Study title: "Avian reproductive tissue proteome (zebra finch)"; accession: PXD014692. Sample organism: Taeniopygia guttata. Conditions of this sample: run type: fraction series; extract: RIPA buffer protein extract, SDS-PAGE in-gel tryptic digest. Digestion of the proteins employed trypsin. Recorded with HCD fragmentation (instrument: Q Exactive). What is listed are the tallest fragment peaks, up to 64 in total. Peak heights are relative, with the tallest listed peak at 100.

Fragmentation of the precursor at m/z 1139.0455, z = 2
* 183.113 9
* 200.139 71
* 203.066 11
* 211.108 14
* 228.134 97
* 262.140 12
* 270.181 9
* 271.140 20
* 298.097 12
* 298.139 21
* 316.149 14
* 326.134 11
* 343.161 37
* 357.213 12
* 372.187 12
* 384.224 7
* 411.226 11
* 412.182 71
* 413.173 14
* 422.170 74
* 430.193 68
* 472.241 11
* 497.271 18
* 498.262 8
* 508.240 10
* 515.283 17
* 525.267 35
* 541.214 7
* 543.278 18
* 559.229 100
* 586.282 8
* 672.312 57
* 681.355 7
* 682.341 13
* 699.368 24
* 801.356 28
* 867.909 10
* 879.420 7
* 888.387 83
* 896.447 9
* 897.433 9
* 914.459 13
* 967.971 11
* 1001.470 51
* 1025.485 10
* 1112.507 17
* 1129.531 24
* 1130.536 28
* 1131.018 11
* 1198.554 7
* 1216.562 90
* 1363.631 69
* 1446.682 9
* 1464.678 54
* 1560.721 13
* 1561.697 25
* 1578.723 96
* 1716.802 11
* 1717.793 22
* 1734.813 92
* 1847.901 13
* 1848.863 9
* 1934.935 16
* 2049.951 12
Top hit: NLDSIK[Formyl]NTFSQLSELHC[Carbamidomethyl]DK (probable)
Mods: formylation on K6 and carbamidomethylation on C17 | Molecular formula: C96H153N27O35S | Calculated mass: 2276.0743 Da | Precursor error: +0.9 ppm | Explained intensity: 94% | Bond coverage: 16 of 18 | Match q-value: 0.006 | Measured neutral mass: 2276.076 Da | Order not shown by the fragments: N1-L2, D18-K19
Peak assignments:
* 183.113 9 <unknown>
* 200.139 71 <a2+>
* 203.066 11 <internal DS>
* 211.108 14 <b2-NH3+>
* 228.134 97 <b2+>
* 262.140 12 <y2+>
* 270.181 9 <internal IK[Formyl]>
* 271.140 20 <internal K[Formyl]N>
* 298.097 12 <internal HC[Carbamidomethyl]>
* 298.139 21 <internal LDS-H2O>
* 316.149 14 <internal LDS>
* 326.134 11 <b3-NH3+>
* 343.161 37 <b3+>
* 357.213 12 <internal SIK[Formyl]>
* 372.187 12 <internal K[Formyl]NT>
* 384.224 7 <internal IK[Formyl]N>
* 411.226 11 <unknown>
* 412.182 71 <b4-H2O+>
* 413.173 14 <unknown>
* 422.170 74 <y3+>
* 430.193 68 <b4+>
* 472.241 11 <internal DSIK[Formyl]>
* 497.271 18 <unknown>
* 498.262 8 <unknown>
* 508.240 10 <unknown>
* 515.283 17 <a5+>
* 525.267 35 <b5-H2O+>
* 541.214 7 <y4-H2O+>
* 543.278 18 <b5+>
* 559.229 100 <y4+>
* 586.282 8 <unknown>
* 672.312 57 <y5+>
* 681.355 7 <b6-H2O+>
* 682.341 13 <b6-NH3+>
* 699.368 24 <b6+>
* 801.356 28 <y6+>
* 867.909 10 <y14++>
* 879.420 7 <unknown>
* 888.387 83 <y7+>
* 896.447 9 <b8-H2O+>
* 897.433 9 <b8-NH3+>
* 914.459 13 <b8+>
* 967.971 11 <y16++>
* 1001.470 51 <y8+>
* 1025.485 10 <y17++>
* 1112.507 17 <y9-NH3+>
* 1129.531 24 <y9+>
* 1130.536 28 <parent-NH3++>
* 1131.018 11 <unknown>
* 1198.554 7 <y10-H2O+>
* 1216.562 90 <y10+>
* 1363.631 69 <y11+>
* 1446.682 9 <unknown>
* 1464.678 54 <y12+>
* 1560.721 13 <y13-H2O+>
* 1561.697 25 <y13-NH3+>
* 1578.723 96 <y13+>
* 1716.802 11 <y14-H2O+>
* 1717.793 22 <y14-NH3+>
* 1734.813 92 <y14+>
* 1847.901 13 <y15+>
* 1848.863 9 <unknown>
* 1934.935 16 <y16+>
* 2049.951 12 <y17+>